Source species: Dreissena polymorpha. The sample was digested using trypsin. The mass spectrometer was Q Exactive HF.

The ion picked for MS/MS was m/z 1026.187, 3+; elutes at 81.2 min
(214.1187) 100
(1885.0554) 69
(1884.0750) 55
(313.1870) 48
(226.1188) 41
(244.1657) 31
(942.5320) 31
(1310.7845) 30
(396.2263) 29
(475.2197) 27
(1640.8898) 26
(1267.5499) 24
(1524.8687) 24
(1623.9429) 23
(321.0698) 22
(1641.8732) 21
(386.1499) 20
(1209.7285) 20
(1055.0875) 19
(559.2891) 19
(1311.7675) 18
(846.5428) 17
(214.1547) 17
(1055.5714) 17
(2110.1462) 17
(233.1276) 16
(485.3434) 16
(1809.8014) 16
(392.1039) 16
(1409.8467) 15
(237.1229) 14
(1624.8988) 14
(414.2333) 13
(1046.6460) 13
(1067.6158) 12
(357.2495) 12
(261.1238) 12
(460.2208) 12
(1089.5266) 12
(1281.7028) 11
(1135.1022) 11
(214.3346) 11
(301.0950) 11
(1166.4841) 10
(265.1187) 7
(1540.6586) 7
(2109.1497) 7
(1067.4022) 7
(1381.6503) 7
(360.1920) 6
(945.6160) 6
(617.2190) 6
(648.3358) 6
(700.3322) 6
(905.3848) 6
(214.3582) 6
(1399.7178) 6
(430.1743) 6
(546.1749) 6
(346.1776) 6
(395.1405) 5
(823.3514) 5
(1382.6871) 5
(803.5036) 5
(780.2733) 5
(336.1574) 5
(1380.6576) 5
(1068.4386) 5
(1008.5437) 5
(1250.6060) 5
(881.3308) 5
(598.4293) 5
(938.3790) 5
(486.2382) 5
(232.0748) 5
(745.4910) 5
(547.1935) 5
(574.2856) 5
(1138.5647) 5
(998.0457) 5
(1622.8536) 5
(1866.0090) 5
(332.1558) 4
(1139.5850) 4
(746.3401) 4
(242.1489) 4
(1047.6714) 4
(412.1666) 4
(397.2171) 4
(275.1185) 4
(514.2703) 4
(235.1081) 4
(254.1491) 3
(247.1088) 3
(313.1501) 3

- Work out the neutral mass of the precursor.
  3075.539 Da, where the mass equals 3 times (m/z − 1.00728).

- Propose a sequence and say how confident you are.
  NVVTYAC[Carbamidomethyl]C[Carbamidomethyl]PQPYVDVTYTVTFIKLPK (almost certain, 99%)

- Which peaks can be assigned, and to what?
  214.1187 b2 | 226.1188 int(PQ) | 232.0748 int(AC[Carbamidomethyl]) | 233.1276 int(PY-CO) | 235.1081 int(YA) | 237.1229 int(TY-CO) | 244.1657 y2 | 247.1088 int(TY-H2O) | 261.1238 int(PY) | 265.1187 int(TY) | 313.1870 b3 | 321.0698 int(C[Carbamidomethyl]C[Carbamidomethyl]) | 336.1574 int(TYA) | 357.2495 y3 | 360.1920 int(PYV) | 386.1499 int(C[Carbamidomethyl]PQ) | 392.1039 int(AC[Carbamidomethyl]C[Carbamidomethyl]) | 395.1405 int(YAC[Carbamidomethyl]) | 396.2263 b4-H2O | 414.2333 b4 | 475.2197 int(PYVD) | 485.3434 y4 | 486.2382 int(PQPY) | 559.2891 b5-H2O | 574.2856 int(PYVDV) | 598.4293 y5 | 648.3358 b6 | 700.3322 int(PQPYVD) | 745.4910 y6 | 846.5428 y7 | 942.5320 y16²⁺ | 945.6160 y8 | 998.0457 y17-NH3²⁺ | 1046.6460 y9 | 1055.0875 y18²⁺ | 1135.1022 y19²⁺ | 1209.7285 y10 | 1310.7845 y11 | 1382.6871 y23²⁺ | 1409.8467 y12 | 1524.8687 y13 | 1623.9429 y14 | 1884.0750 y16 | 2109.1497 y18

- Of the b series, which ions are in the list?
  b2, b3, b4 and b6.